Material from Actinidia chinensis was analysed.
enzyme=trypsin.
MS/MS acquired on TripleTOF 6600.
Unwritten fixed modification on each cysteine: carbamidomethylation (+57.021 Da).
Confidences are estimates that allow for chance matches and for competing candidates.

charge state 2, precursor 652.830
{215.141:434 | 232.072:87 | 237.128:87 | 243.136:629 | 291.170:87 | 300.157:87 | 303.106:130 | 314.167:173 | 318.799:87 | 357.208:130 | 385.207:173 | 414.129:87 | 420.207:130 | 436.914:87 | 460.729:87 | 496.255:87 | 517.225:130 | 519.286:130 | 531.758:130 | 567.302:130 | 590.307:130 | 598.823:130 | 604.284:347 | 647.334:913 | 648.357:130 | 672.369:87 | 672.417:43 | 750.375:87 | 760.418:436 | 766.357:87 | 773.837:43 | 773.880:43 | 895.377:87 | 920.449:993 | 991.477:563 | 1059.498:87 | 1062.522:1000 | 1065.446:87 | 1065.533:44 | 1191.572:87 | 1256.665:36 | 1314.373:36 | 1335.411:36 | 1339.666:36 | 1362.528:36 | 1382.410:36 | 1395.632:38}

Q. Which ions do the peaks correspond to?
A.
| m/z | ion |
|---|---|
| 215.141 | a2 |
| 232.072 | AC internal |
| 243.136 | b2 |
| 291.170 | y3 |
| 300.157 | AVE internal |
| 314.167 | b3 |
| 385.207 | b4 |
| 420.207 | y4 |
| 460.729 | y9++ |
| 496.255 | y10++ |
| 519.286 | y5 |
| 531.758 | y11++ |
| 590.307 | y6 |
| 647.334 | y7 |
| 760.418 | y8 |
| 920.449 | y9 |
| 991.477 | y10 |
| 1062.522 | y11 |
| 1191.572 | y12 |

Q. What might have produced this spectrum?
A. LEAACIGAVESGK
Estimated confidence: 99%
Runners-up: -

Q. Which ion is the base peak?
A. For m/z 1062.522, the assignment is y11: the last 11 residues (AACIGAVESGK), charge 1+.